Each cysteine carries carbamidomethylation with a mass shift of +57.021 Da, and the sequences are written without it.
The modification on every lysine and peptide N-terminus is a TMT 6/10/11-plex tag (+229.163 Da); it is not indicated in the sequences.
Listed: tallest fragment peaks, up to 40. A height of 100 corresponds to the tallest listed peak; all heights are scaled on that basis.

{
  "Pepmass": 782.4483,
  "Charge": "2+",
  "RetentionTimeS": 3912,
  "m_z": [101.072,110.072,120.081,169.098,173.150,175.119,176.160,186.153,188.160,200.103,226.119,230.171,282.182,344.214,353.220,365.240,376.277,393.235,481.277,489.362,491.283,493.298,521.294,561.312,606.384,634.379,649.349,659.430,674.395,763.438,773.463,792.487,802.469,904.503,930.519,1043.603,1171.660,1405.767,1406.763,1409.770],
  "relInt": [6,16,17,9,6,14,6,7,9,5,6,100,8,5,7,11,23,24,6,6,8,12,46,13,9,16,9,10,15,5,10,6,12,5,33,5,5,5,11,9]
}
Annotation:
imm(Q): 101.07
imm(F): 120.08
y_1: 175.12
tag ion: 230.17
int IPA: 282.18
int PALA: 353.22
a_1: 365.24
b_1: 393.24
int PALAQ: 481.28
a_2: 493.30
b_2: 521.29
a_3: 606.38
b_3: 634.38
y_6: 649.35
b_5: 802.47
y_9: 930.52
y_10: 1043.60
y_11: 1171.66
Hits: {"YQIPALAQAGFR": "99%"}
Formula: C70[13C]4H115N18[15N]O18
Theoretical neutral mass: 1562.8772 Da
Error: +3.1 ppm
Intensity explained: 63%
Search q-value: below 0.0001

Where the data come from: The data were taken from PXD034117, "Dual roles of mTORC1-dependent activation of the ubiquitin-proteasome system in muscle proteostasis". This sample is of Mus musculus origin. The sample: material: skeletal muscle. Protein digestion was performed with trypsin. Analysis was carried out on Q Exactive HF.